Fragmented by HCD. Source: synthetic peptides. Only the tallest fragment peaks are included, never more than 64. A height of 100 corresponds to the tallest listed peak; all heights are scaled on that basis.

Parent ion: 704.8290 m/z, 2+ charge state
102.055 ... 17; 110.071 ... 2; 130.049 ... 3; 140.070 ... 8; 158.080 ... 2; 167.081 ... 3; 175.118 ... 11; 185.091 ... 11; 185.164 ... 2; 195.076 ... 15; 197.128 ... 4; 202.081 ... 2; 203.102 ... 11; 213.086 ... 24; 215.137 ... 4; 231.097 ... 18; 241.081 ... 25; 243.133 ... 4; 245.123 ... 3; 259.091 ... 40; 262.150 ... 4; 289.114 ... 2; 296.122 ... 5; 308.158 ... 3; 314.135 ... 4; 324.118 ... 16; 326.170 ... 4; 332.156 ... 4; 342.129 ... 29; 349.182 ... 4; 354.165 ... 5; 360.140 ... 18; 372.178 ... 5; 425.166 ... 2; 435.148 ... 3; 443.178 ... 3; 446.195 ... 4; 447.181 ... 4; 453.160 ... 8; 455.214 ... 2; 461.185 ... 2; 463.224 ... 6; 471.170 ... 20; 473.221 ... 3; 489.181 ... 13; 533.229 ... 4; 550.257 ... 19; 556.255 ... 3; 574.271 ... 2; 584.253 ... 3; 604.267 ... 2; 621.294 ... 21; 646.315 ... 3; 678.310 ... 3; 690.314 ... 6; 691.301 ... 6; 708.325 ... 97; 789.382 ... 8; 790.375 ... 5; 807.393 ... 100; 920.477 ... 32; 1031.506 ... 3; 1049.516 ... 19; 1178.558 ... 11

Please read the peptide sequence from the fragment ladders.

The precursor ion (m/z 704.8290, charge 2+) has a neutral mass of 1407.643 Da.

With water plus a proton (19.018) as the starting point, the y ladder from the C-terminus reads:
y1 175.118: +156.100 = R
y2 262.150: +87.032 = S
y3 349.182: +87.032 = S
y4 463.224: +114.042 = N
y5 550.257: +87.033 = S
y6 621.294: +71.037 = A
y7 708.325: +87.031 = S
y8 807.393: +99.068 = V
y9 920.477: +113.084 = L/I
y10 1049.516: +129.039 = E
y11 1178.558: +129.042 = E
Last y -> MH+ (whole peptide): 230.09 = a gap that could be E + T, or M + V

b ions in order from the N-terminus, measured from a proton (1.007):
b2 231.097: +230.090 = a gap that could be E + T, or M + V
b3 360.140: +129.043 = E
b4 489.181: +129.041 = E

These steps get as far as {230.090}EELVSASNSSR, leaving the gaps open. Any L could be I.

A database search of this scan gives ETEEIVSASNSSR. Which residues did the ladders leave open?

230.090 = ET (calculated 230.090)
Calculated mass 1407.648 Da; observed 1407.643 Da.

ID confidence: confident, 99%
Explained peaks: 102.055 [a1], 175.118 [y1], 202.081 [internal SN], 203.102 [a2], 213.086 [b2-H2O], 215.137 [internal EI-CO], 231.097 [b2], 241.081 [internal EE-H2O], 243.133 [internal EI], 245.123 [y2-NH3], 259.091 [internal EE], 262.150 [y2], 289.114 [internal SNS], 332.156 [y3-NH3], 342.129 [b3-H2O], 349.182 [y3], 354.165 [internal EEI-H2O], 360.140 [b3], 372.178 [internal EEI], 446.195 [y4-NH3], 461.185 [a4], 463.224 [y4], 471.170 [b4-H2O], 473.221 [internal TEEI], 489.181 [b4], 533.229 [y5-NH3], 550.257 [y5], 584.253 [b5-H2O], 604.267 [y6-NH3], 621.294 [y6], 690.314 [y7-H2O], 691.301 [y7-NH3], 708.325 [y7], 789.382 [y8-H2O], 807.393 [y8], 920.477 [y9], 1031.506 [y10-H2O], 1049.516 [y10], 1178.558 [y11]